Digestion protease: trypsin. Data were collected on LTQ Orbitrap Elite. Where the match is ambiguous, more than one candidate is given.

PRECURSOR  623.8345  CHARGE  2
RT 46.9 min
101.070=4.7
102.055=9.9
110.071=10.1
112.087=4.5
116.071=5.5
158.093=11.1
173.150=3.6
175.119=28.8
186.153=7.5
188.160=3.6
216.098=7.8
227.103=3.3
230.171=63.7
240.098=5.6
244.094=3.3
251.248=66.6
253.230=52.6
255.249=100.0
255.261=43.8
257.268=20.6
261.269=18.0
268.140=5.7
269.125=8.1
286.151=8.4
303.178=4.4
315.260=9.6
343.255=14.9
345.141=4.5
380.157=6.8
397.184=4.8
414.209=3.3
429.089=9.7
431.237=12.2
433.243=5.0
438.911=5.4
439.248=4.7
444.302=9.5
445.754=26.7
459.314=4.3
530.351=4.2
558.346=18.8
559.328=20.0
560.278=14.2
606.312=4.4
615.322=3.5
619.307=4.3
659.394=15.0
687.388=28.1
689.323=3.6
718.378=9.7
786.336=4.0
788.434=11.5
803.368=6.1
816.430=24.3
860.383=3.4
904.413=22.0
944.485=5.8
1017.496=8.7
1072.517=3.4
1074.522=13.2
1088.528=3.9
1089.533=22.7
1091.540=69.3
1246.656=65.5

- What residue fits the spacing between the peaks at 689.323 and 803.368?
  Gap 114.045: asparagine (N), residue mass 114.043.

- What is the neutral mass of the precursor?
  The calculation (m/z − 1.00728) × 2 returns 1245.654 Da.

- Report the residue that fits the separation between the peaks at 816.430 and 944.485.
  Gap: 128.055 | Match: glutamine (Q) | Residue mass: 128.059

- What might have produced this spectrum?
  [TMT6plex]-LTNEEQQR
Certainty: confident

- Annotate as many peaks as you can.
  [(175.119, "y1"), (303.178, "y2"), (431.237, "y3"), (560.278, "y4"), (689.323, "y5"), (803.368, "y6"), (904.413, "y7"), (343.255, "b1"), (444.302, "b2"), (558.346, "b3"), (687.388, "b4"), (816.430, "b5"), (944.485, "b6"), (158.093, "y1-NH3"), (286.151, "y2-NH3"), (414.209, "y3-NH3"), (786.336, "y6-NH3"), (315.260, "a1"), (530.351, "a3"), (659.394, "a4"), (788.434, "a5"), (615.322, "prec-NH3++"), (1246.656, "prec"), (345.141, "TNE internal"), (101.070, "imm Q"), (102.055, "imm E"), (112.087, "imm R-NH3"), (230.171, "intact tag")]

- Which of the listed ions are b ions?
  b1, b2, b3, b4, b5 and b6.

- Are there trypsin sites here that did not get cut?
  Missed sites: 0.